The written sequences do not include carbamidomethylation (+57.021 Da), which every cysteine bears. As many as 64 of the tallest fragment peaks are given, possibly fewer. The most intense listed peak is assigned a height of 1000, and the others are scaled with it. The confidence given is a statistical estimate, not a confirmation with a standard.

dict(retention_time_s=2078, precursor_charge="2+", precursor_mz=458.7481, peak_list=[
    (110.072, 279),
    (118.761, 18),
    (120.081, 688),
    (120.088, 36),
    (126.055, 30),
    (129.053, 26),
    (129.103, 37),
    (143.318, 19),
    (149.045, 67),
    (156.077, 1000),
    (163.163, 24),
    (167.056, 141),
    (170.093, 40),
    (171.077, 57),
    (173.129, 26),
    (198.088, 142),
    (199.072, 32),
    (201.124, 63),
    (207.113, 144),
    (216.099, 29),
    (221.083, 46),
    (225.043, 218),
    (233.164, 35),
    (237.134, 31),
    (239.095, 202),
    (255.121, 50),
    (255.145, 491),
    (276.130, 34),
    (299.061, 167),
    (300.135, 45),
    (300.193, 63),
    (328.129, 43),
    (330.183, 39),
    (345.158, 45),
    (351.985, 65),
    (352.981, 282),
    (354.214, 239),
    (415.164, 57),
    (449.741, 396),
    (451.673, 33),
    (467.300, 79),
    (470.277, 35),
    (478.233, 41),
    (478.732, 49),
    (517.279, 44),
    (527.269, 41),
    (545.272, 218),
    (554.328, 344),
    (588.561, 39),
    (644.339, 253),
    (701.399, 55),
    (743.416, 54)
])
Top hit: QSFSLVVH 99%
Modifications: none
Elemental formula: C42H65N11O12
Calculated monoisotopic mass: 915.4814 Da
Mass error: +0.3 ppm
Bond coverage: 6 of 7
Organism: Homo sapiens
Residues whose order the peaks leave open: Q1-S2
Explained peaks: 156.077 -> y_1 +H, 255.145 -> y_2 +V, 354.214 -> y_3 +V, 467.300 -> y_4 +L, 554.328 -> y_5 +S, 701.399 -> y_6 +F, 216.099 -> b_2 +QS, 237.134 -> y_2-H2O, 198.088 -> b_2-H2O, 199.072 -> b_2-NH3, 345.158 -> b_3-H2O, 545.272 -> b_5-H2O, 644.339 -> b_6-H2O, 743.416 -> b_7-H2O, 449.741 -> p-H2O 2+, 173.129 -> int SL-CO, 201.124 -> int SL, 300.193 -> int SLV, 110.072 -> immonium H, 120.081 -> immonium F

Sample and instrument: The sample material stems from Homo sapiens. Ions fragmented via HCD.